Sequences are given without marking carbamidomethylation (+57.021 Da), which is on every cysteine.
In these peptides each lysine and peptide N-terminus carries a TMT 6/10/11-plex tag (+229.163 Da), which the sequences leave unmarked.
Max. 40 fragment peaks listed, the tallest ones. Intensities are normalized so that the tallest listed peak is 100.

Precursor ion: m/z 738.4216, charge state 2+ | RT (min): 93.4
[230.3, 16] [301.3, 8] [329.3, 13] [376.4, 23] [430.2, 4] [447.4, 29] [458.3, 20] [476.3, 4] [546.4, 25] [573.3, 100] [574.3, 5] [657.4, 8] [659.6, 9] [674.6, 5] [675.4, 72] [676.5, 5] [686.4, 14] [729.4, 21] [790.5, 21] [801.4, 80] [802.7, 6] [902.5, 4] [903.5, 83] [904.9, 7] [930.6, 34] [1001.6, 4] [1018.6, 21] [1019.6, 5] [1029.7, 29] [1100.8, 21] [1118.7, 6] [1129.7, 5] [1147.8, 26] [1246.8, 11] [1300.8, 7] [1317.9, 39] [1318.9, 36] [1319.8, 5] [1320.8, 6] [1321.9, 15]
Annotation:
  301.3 a1
  329.3 b1
  376.4 y1
  447.4 y2
  458.3 b2
  546.4 y3
  573.3 b3
  657.4 y4-H2O
  675.4 y4
  676.5 y4 M+1
  686.4 b4
  729.4 parent-H2O^2+
  790.5 y5
  801.4 b5
  902.5 a6
  903.5 y6
  930.6 b6
  1018.6 y7
  1019.6 y7 M+1
  1029.7 b7
  1100.8 b8
  1129.7 y8-H2O
  1147.8 y8
Proposed peptide: VEDLDEVAK, 0.99
Modifications: only the fixed ones | Source protein: protein disulfide-isomerase (PAPYR_5846, A0ABQ8UI21) | Residues: 264-272 | Taxon: Paratrimastix pyriformis | Order taken from the database: none

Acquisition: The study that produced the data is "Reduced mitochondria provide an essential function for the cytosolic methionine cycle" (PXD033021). Organism(s): Paratrimastix pyriformis. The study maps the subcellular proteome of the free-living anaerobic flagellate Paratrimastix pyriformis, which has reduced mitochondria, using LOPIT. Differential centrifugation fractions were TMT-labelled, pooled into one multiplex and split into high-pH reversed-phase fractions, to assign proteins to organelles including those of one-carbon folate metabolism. Sample details: material: cells; tmt channels: differential centrifugation subcellular fractions (LOPIT). Peptides were produced with trypsin as the protease. Acquired on Orbitrap Fusion with CID. Fragment masses are of low resolution, good to about 0.5 m/z.